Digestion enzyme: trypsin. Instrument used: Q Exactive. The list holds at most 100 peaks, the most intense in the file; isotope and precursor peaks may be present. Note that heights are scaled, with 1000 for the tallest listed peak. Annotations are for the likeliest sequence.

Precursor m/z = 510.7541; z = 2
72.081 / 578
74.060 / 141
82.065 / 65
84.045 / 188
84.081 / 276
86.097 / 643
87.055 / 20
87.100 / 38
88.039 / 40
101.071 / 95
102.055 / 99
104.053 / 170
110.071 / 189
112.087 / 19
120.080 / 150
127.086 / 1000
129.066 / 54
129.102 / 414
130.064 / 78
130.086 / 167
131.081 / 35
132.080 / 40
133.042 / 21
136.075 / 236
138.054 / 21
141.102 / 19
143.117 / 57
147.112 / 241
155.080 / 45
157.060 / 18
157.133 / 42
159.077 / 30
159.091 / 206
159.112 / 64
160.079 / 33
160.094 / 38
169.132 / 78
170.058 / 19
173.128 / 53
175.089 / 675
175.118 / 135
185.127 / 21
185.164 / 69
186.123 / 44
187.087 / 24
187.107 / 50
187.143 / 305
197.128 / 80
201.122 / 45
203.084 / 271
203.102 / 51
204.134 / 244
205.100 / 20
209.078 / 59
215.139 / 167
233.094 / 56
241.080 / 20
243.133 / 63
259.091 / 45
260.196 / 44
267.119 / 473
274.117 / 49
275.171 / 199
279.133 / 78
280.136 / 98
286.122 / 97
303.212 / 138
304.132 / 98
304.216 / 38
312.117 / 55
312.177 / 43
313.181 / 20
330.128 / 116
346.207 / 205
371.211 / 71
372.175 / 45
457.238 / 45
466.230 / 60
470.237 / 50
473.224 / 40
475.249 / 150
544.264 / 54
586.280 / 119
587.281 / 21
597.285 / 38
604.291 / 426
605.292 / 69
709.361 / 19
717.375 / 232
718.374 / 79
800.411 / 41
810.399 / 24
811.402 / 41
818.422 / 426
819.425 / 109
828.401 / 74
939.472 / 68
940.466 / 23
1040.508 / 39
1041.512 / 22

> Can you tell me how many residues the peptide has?
It has 10 residues.

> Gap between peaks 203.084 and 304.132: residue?
Spacing 101.048 -> threonine (T), residue mass 101.048.

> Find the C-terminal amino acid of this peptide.
The residue is lysine (K).

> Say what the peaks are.
mz,ion
147.112,y1 +K
204.134,y2 +G
275.171,y3 +A
346.207,y4 +A
475.249,y5 +E
604.291,y6 +E
717.375,y7 +L
818.422,y8 +T
203.084,b2 +AM
304.132,b3 +T
129.102,y1-H2O
130.086,y1-NH3
186.123,y2-H2O
187.107,y2-NH3
457.238,y5-H2O
586.280,y6-H2O
800.411,y8-H2O
466.230,y9-H2O(2+)
286.122,b3-H2O
175.089,a2
312.117,int EEA-H2O
330.128,int EEA
372.175,int LEE
473.224,int TLEE
74.060,imm(T)
84.045,imm(E-H2O)
84.081,imm(K-NH3)
86.097,imm(L/I)
102.055,imm(E)
104.053,imm(M)
87.100,imm(L/I) iso1
587.281,y6-H2O iso1
605.292,y6 iso1
718.374,y7 iso1
819.425,y8 iso1

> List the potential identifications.
AMTLEEAAGK
Confidence in the match: 99%

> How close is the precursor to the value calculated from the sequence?
Against the calculated m/z of 510.7551, the error is -2.1 ppm.

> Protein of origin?
NAD-dependent epimerase/dehydratase domain-containing protein (MEDL_32712, A0A8S3SEA7), residues 245 to 254.